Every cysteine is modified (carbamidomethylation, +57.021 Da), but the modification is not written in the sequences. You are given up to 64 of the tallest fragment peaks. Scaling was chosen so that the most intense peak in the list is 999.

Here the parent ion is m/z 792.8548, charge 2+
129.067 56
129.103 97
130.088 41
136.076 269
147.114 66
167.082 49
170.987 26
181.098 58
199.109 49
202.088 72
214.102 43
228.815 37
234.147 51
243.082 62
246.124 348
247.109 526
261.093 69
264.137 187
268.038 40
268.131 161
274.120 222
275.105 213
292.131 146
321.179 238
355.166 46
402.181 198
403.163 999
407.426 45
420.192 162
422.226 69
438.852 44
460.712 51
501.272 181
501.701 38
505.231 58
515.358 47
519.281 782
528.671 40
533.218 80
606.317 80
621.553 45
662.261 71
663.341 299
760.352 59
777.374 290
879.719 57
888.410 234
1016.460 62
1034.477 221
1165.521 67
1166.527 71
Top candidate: QYQMEQNGSPTSSK [0.99]
PTMs: none; Error: +4.1 ppm; Bond coverage: 11 of 13; Source protein: Raftlin-2 (RFTN2, Q52LD8); Location: 221-234
What each peak is: 129.103 y1-H2O; 130.088 y1-NH3; 136.076 Y immonium; 147.114 y1; 181.098 internal-PT-H2O; 199.109 internal-PT; 234.147 y2; 243.082 internal-ME-H2O; 261.093 internal-ME; 264.137 a2; 274.120 b2-H2O; 275.105 b2-NH3; 292.131 b2; 321.179 y3; 402.181 b3-H2O; 403.163 b3-NH3; 420.192 b3; 422.226 y4; 501.272 y5-H2O; 519.281 y5; 533.218 b4-H2O; 606.317 y6; 662.261 b5-H2O; 663.341 y7; 760.352 y8-NH3; 777.374 y8; 888.410 y9-NH3; 1016.460 y10-H2O; 1034.477 y10; 1165.521 y11; 1166.527 y11 isotope

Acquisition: The sample was prepared from Homo sapiens. How were the ions fragmented? By HCD.